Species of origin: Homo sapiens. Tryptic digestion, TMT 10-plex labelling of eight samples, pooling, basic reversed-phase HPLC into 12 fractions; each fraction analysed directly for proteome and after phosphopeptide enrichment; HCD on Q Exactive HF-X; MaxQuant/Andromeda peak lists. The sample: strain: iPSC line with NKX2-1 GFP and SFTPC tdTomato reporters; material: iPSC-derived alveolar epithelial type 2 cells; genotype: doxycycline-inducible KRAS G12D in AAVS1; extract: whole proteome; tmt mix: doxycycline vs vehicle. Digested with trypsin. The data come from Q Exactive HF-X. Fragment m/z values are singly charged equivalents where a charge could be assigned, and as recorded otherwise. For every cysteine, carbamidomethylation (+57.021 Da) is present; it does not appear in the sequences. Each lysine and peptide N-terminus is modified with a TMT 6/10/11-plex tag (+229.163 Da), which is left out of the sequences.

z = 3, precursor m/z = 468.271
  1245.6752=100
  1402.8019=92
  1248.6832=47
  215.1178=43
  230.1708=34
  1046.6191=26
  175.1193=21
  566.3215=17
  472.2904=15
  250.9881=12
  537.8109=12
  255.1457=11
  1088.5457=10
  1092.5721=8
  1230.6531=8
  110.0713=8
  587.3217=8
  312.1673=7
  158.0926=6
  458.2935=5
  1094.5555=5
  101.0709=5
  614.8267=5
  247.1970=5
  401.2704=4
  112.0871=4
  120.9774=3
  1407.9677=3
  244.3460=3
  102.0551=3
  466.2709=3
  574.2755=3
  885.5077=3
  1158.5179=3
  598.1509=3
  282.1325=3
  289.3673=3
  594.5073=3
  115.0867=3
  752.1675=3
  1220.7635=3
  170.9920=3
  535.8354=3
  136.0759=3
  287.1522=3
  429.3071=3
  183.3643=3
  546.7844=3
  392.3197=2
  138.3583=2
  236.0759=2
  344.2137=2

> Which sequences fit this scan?
NQKGGMGPR (prob. 99%)

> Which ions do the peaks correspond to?
y1 +R 175.1193; y6 574.2755; y7^2+ +K 466.2709; b1 +N 344.2137; b5^2+ 472.2904; b6^2+ +M 537.8109; b7^2+ +G 566.3215; y1-NH3 158.0926; y2-NH3 255.1457; y3-NH3 312.1673; precursor 1402.8019; Imm-Q 101.0709; Imm-R-NH3 112.0871; whole tag 230.1708

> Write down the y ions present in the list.
y1, y6 and y7.

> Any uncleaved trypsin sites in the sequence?
No cut occurred after K3, so the count is 1.